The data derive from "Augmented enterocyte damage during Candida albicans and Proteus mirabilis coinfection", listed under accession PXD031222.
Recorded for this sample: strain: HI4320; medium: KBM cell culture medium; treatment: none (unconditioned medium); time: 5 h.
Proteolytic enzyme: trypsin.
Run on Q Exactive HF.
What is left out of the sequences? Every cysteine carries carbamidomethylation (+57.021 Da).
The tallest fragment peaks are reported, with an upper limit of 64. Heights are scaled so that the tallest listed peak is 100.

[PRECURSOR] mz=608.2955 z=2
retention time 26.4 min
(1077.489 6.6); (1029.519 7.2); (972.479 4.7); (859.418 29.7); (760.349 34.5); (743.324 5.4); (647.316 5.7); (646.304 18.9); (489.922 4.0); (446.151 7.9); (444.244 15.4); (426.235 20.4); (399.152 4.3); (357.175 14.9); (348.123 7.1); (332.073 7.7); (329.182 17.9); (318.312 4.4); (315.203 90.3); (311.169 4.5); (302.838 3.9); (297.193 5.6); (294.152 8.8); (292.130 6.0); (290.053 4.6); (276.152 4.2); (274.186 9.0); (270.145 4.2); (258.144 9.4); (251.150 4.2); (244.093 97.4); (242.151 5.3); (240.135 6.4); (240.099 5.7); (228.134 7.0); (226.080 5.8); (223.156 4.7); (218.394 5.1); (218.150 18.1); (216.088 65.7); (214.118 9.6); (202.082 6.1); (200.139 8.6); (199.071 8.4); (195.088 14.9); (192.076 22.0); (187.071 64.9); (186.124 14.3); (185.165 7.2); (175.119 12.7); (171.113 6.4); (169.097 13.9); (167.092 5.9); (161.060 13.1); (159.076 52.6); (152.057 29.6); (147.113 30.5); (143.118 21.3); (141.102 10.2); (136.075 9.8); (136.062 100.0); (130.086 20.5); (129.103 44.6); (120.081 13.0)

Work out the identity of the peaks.
m/z 147.113: y1 +K
m/z 218.150: y2 +A
m/z 315.203: y3 +P
m/z 444.244: y4 +E
m/z 646.304: y6 +SD
m/z 760.349: y7 +N
m/z 859.418: y8 +V
m/z 1029.519: y10 +GL
m/z 187.071: b2 +DA
m/z 244.093: b3 +G
m/z 357.175: b4 +L
m/z 129.103: y1-H2O
m/z 130.086: y1-NH3
m/z 200.139: y2-H2O
m/z 297.193: y3-H2O
m/z 426.235: y4-H2O
m/z 743.324: y7-NH3
m/z 226.080: b3-H2O
m/z 159.076: a2
m/z 329.182: a4
m/z 141.102: int PA-CO
m/z 143.118: int GL-CO
m/z 169.097: int PA
m/z 171.113: int GL
m/z 186.124: int VN-CO
m/z 202.082: int NS
m/z 214.118: int VN
m/z 242.151: int AGL
m/z 446.151: int NSDE

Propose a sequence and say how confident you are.
1. DAGLVNSDEPAK | very high

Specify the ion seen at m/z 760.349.
m/z 760.349 is identified as y7, representing the last 7 residues (NSDEPAK), charge 1+.

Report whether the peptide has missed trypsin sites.
None present.